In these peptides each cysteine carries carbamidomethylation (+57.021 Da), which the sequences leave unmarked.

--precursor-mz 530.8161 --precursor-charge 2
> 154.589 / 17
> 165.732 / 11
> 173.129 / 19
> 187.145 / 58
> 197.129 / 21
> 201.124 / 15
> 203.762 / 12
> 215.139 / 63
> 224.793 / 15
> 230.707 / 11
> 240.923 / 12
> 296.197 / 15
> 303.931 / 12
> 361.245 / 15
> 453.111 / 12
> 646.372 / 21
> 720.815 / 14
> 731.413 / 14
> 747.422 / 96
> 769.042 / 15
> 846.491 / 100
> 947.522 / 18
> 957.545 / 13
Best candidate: LTVTGDLTIK
Match confidence: secure
Mods: none; Molecular formula: C47H85N11O16; Mass error: +0.1 ppm; Intensity explained: 74%; Backbone bonds with an ion: 5 of 9; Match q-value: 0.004; Precursor neutral mass: 1059.618 Da
Assignments: int(TV-CO) (173.129), a2 (187.145), b2-H2O (197.129), int(TV) (201.124), b2 (215.139), b3-H2O (296.197), y3 (361.245), y6 (646.372), y7 (747.422), y8 (846.491), y9 (947.522)

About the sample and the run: The protease here was trypsin. Fragment spectra were generated by HCD and measured on Q Exactive.